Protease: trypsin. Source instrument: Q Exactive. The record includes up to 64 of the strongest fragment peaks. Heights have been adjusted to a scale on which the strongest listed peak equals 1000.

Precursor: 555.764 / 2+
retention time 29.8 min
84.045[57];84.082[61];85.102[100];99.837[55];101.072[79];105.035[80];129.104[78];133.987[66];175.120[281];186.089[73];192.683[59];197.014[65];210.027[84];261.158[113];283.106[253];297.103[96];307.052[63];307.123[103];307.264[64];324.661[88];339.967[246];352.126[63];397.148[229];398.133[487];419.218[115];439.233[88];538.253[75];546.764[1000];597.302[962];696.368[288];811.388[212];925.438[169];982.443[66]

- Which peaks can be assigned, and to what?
  175.12 is y(1) +R, 439.23 is y(3) +TY, 597.30 is y(5) +GT, 696.37 is y(6) +V, 811.39 is y(7) +D, 925.44 is y(8) +N, 982.44 is y(9) +G, 186.09 is b(2) +QG, 283.11 is b(3)-NH3, 397.15 is b(4)-H2O, 398.13 is b(4)-NH3, 101.07 is a(1), 546.76 is p-H2O(2+), 84.05 is immonium Q-NH3

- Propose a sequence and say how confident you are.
  QGNDVGTTYR 99%

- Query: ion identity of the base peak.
  Identity of m/z 546.764: p-H2O(2+) - the whole peptide after loss of water.